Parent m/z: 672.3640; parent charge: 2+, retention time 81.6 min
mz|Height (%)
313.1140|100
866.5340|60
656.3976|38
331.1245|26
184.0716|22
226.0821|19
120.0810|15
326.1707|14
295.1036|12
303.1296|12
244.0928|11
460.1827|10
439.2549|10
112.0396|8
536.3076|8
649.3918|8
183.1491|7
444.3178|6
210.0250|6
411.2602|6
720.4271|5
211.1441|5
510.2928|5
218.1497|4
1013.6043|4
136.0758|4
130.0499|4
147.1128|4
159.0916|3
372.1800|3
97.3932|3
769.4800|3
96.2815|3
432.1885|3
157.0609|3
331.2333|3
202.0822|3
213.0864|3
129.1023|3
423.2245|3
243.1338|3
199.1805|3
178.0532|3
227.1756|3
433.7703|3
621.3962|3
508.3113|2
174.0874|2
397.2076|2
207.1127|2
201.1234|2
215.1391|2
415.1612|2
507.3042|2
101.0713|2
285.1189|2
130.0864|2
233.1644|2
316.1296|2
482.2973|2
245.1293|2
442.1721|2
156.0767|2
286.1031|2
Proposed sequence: [Acetyl]-SNSFPIPDLIAK
Probability correct: 99%
Formula: C62H98N14O19; Monoisotopic mass: 1342.7133 Da; Error: +0.1 ppm; Matched intensity: 82%; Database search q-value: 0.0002; Species: Porites lobata; Order taken from the database: P7-D8
Interpreted peaks: y1 = 147.11, y2 = 218.15, y3 = 331.23, y4 = 444.32, y6 = 656.40, y7 = 769.48, y8 = 866.53, y8++ = 433.77, y9 = 1013.60, y9++ = 507.30, b1 = 130.05, b2 = 244.09, b3 = 331.12, y1-H2O = 129.10, y1-NH3 = 130.09, y2-NH3 = 201.12, b2-H2O = 226.08, b3-H2O = 313.11, b4-H2O = 460.18, a3 = 303.13, internal-NS-CO = 174.09, internal-PI-CO = 183.15, internal-NS-H2O = 184.07, internal-LI-CO = 199.18, internal-NS = 202.08, internal-PI = 211.14, internal-PD = 213.09, internal-LI = 227.18, internal-FP = 245.13, internal-IPD = 326.17, internal-PIPD = 423.22, internal-IPDL = 439.25, internal-PDLIA = 510.29, internal-PIPDL = 536.31, internal-PIPDLI = 649.39, F immonium = 120.08

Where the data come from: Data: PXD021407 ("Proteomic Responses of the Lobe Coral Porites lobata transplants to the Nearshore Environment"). The sample material stems from Porites lobata. Recorded for this sample: material: coral fragment; extract: host S9 post-mitochondrial protein fraction, tryptic digest. The protein sample was treated with trypsin for digestion. The spectra come from Q Exactive, and fragmentation was by HCD.